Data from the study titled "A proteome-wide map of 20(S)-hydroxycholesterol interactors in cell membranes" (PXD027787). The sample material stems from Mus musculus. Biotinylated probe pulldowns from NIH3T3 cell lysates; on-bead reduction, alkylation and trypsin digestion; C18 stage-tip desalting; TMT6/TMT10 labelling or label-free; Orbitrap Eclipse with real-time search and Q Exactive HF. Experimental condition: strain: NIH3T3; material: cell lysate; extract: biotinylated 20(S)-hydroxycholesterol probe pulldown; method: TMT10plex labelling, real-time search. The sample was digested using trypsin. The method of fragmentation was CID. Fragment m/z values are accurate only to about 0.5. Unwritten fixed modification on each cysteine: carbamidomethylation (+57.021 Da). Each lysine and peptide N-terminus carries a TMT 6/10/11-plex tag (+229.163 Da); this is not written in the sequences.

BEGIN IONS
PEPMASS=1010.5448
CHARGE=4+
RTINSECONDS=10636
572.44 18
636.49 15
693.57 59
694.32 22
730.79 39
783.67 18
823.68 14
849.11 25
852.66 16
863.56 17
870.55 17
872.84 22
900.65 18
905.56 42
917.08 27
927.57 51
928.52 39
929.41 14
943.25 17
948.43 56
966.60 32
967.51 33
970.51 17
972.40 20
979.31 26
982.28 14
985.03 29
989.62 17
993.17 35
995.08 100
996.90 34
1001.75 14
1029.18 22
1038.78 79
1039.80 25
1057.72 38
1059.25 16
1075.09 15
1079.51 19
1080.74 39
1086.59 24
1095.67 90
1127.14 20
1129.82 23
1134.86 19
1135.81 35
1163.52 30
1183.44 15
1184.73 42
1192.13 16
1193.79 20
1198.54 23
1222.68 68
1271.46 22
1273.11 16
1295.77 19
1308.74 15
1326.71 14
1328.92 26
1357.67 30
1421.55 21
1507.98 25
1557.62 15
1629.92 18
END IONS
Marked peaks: y3 = 636.49 | b10(2+) = 693.57 | y4 = 783.67 | b12(2+) = 823.68 | y5 = 870.55 | b19(3+) = 905.56 | y6 = 927.57 | b15-H2O(2+) = 1134.86 | y9 = 1198.54 | y18(2+) = 1271.46 | y10-H2O = 1308.74 | y10 = 1326.71 | b19(2+) = 1357.67 | b20(2+) = 1421.55
Putative peptide: NRDDLLLNSDIFWKPQEAVQGDVGSFM[+15.9949]IK, 90%
Chemical formula: C173[13C]12H291N42[15N]3O53S
Precursor error: +0.2 ppm
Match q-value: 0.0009
Protein's organism: Mus musculus
Order not fixed by the main ion series: N1-D10, W13-V19, G21-V23, M27-K29